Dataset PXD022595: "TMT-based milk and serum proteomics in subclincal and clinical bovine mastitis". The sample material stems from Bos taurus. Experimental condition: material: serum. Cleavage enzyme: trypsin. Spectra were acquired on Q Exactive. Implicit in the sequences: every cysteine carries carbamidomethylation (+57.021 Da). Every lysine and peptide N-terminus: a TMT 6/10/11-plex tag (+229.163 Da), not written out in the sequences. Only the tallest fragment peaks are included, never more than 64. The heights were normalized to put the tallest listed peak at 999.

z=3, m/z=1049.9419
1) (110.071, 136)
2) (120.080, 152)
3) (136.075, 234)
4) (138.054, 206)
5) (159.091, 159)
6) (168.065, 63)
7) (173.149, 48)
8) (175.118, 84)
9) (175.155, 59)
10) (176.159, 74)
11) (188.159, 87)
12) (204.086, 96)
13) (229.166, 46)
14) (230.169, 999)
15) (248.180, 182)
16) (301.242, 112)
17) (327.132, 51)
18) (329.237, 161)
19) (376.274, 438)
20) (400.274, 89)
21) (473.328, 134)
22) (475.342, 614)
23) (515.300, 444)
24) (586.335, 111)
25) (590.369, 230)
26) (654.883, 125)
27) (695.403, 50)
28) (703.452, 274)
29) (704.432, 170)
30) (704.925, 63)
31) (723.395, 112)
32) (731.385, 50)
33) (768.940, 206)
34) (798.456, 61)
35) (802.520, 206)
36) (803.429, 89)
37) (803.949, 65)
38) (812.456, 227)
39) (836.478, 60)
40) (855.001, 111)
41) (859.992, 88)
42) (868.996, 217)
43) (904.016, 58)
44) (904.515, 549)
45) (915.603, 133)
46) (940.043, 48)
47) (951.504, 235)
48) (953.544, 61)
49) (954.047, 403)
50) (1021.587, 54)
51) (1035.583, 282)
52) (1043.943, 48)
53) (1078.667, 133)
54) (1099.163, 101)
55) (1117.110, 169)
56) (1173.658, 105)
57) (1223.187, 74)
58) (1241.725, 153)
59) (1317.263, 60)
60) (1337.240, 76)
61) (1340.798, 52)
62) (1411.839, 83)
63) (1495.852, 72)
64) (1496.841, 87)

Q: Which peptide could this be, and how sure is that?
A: VADAHLDKVESIAVYYLVLDVK (probable)

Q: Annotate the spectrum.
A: 230.17 -> cleaved tag | 475.34 -> y2 | 904.52 -> b13^2 | 515.30 -> b3 | 376.27 -> y1 | 954.05 -> b14^2 | 1035.58 -> b15^2 | 703.45 -> y4 | 951.50 -> b7 | 136.08 -> immonium Y | 590.37 -> y3 | 812.46 -> b11^2 | 869.00 -> b12^2 | 802.52 -> y5 | 768.94 -> b10^2 | 1117.11 -> b16^2 | 329.24 -> b1 | 1241.73 -> y8 | 110.07 -> immonium H | 915.60 -> y6 | 1078.67 -> y7 | 654.88 -> b8^2 | 723.40 -> b5 | 301.24 -> a1 | 586.34 -> b4 | 1173.66 -> b17^2 | 1099.16 -> y15^2 | 400.27 -> b2 | 859.99 -> b12-H2O^2 | 1411.84 -> y10 | 1337.24 -> b20^2 | 1223.19 -> b18^2 | 803.95 -> b11-NH3^2 | 836.48 -> b6 | 1317.26 -> y19^2 | 1340.80 -> y9 | 327.13 -> YY internal | 695.40 -> a5 | 1043.94 -> parent-H2O^3

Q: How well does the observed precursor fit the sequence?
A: Since the calculated m/z is 1049.9473, the error works out to -5.1 ppm.

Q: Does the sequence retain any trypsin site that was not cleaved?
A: The count is 1, after K8.

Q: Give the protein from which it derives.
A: Histidine-rich glycoprotein (BTHRG, Q9BGU1), residues 56 to 77 (not unique: other genes encoding it, 2).